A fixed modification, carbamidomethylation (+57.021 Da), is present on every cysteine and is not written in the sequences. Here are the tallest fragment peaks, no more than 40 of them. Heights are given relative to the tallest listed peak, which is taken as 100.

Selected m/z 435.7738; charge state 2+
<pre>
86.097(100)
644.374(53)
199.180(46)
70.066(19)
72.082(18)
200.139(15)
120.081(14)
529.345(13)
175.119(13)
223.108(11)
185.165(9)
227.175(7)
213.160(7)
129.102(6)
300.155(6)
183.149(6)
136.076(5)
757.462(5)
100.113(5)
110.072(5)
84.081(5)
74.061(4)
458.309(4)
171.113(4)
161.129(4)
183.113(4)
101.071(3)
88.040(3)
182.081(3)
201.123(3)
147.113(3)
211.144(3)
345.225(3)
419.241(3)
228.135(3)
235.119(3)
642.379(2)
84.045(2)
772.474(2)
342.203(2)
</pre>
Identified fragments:
y1 +R: 175.12
y3 +VA: 345.23
y4 +L: 458.31
y5 +A: 529.35
y6 +D: 644.37
y7 +I: 757.46
b2 +LI: 227.18
b3 +D: 342.20
a2: 199.18
internal-VA: 171.11
internal-LV-CO: 185.17
internal-LV: 213.16
internal-IDA: 300.16
V immonium: 72.08
L/I immonium: 86.10
D immonium: 88.04
Plausible peptides: {"LIDALVAR": 0.99}
PTMs: none
Share of listed intensity explained: 69%
Cleavages seen: 6 of 7
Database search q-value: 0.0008
Order not fixed by the main ion series: V6-A7

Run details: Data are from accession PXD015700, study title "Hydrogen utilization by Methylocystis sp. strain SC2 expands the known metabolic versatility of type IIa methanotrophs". Species: Methylocystis hydrogenophila. Sample details: strain: SC2; material: cells. Digestion: trypsin. Recorded on Q Exactive.